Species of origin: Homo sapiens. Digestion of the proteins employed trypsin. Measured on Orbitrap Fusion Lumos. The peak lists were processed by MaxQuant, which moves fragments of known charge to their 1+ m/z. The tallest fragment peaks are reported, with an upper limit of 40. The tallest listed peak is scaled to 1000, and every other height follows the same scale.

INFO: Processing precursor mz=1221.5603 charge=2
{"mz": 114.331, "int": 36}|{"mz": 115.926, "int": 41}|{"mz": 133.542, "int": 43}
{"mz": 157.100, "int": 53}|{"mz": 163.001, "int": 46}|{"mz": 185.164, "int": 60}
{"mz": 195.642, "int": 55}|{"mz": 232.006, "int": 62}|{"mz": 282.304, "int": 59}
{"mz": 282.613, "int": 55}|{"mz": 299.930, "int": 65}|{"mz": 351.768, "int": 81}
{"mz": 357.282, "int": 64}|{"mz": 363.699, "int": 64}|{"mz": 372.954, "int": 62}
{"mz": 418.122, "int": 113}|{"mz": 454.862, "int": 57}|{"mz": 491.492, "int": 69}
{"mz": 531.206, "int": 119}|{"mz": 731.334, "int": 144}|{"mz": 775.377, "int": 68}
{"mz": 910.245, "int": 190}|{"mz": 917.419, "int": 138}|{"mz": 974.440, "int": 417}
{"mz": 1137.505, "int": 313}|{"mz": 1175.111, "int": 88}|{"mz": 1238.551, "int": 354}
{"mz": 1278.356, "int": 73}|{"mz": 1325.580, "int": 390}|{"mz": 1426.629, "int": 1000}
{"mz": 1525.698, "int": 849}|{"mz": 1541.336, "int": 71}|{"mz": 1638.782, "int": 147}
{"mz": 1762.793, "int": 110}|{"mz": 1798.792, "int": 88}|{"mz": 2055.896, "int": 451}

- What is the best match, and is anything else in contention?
  LVSSPC[Carbamidomethyl]C[Carbamidomethyl]IVTSTYGWTANMER[Label:13C(6)15N(4)]
Confidence: very high, 99%

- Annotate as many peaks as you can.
    731.33 y6
  974.44 y8
  1137.51 y9
  1238.55 y10
  1325.58 y11
  1426.63 y12
  1638.78 y14
  1798.79 y15
  2055.90 y17
  917.42 b8
  1525.70 b14
  185.16 a2
  418.12 internal PC[Carbamidomethyl]C[Carbamidomethyl]
  531.21 internal PC[Carbamidomethyl]C[Carbamidomethyl]I

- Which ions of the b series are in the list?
  b8 and b14.

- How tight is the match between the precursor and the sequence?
  Referenced to the computed m/z of 1221.5599, the error is +0.3 ppm.

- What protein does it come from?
  Heat shock protein HSP 90-beta (HSP90AB1, P08238), residues 584 to 604.

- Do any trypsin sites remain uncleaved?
  It has none.